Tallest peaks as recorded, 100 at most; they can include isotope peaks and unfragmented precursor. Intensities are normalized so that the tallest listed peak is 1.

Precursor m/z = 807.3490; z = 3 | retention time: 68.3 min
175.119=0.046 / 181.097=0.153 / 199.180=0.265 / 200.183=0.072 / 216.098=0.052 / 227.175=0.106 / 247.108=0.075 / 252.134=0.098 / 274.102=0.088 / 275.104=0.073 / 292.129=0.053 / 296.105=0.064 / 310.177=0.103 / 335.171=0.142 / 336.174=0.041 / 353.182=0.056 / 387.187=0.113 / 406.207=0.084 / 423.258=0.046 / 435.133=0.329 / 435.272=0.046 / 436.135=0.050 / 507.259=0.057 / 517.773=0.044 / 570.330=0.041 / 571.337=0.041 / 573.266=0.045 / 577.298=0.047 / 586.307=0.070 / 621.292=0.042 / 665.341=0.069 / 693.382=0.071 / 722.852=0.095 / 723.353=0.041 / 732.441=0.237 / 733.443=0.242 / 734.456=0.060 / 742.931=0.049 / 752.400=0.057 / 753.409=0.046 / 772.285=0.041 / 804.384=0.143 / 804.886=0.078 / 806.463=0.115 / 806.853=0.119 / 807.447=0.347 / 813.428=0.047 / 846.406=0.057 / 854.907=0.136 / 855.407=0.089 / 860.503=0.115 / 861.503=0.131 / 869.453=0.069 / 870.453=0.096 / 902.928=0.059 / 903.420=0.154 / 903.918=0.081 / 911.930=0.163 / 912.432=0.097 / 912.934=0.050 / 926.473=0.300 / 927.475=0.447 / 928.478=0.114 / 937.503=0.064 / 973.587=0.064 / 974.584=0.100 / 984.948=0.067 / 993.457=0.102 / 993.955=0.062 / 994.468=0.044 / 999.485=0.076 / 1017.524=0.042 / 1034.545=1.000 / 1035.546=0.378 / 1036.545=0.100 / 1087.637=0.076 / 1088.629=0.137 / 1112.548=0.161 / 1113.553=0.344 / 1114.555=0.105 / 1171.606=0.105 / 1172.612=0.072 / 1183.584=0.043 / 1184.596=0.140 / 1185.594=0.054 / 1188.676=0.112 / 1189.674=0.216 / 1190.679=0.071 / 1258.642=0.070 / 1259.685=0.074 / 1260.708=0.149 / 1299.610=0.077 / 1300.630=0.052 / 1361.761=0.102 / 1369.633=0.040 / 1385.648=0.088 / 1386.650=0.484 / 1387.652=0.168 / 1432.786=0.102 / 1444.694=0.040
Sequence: [Gln->pyro-Glu]-QYC[Carbamidomethyl]YNTYDASHPMLNGLYAR
Confidence: 99%
Alternatives: none
Error: -4.5 ppm
Backbone bonds with an ion: 11 of 19
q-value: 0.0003
Source protein: Outer membrane protein (PBR_0331, D8DXY2)
Residues: 103-122
Precursor neutral mass: 2419.025 Da
Order taken from the database: Q1-C3, M13-A19
Fragment ions: 175.119 is y1, 937.503 is y8, 1034.545 is y9, 517.773 is y9(2+), 1171.606 is y10, 586.307 is y10(2+), 1258.642 is y11, 665.341 is y12(2+), 1444.694 is y13, 722.852 is y13(2+), 804.384 is y14(2+), 854.907 is y15(2+), 911.930 is y16(2+), 993.457 is y17(2+), 435.133 is b3, 1017.524 is y9-NH3, 846.406 is y15-NH3(2+), 902.928 is y16-H2O(2+), 903.420 is y16-NH3(2+), 984.948 is y17-NH3(2+), 247.108 is a2, 274.102 is int DAS, 436.135 is b3 M+1, 723.353 is y13(2+) M+1, 804.886 is y14(2+) M+1, 855.407 is y15(2+) M+1, 903.918 is y16-NH3(2+) M+1, 912.432 is y16(2+) M+1, 912.934 is y16(2+) M+2, 993.955 is y17(2+) M+1, 1035.546 is y9 M+1, 1036.545 is y9 M+2, 1172.612 is y10 M+1
Likely co-fragmented peptide: IISDAWGGNQFIYK, 2+, precursor 806.41. Ions: 227.175 is b2, 310.177 is y2, 423.258 is y3, 570.330 is y4, 869.453 is y7, 926.473 is y8, 1112.548 is y9, 1183.584 is y10, 1385.648 is y12

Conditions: Source organism: Segatella baroniae B14. Recorded for this sample: strain: B14; material: cells; medium: M2-B. The peptides result from digestion with trypsin. The instrument in this experiment was Q Exactive HF; ions were fragmented by HCD.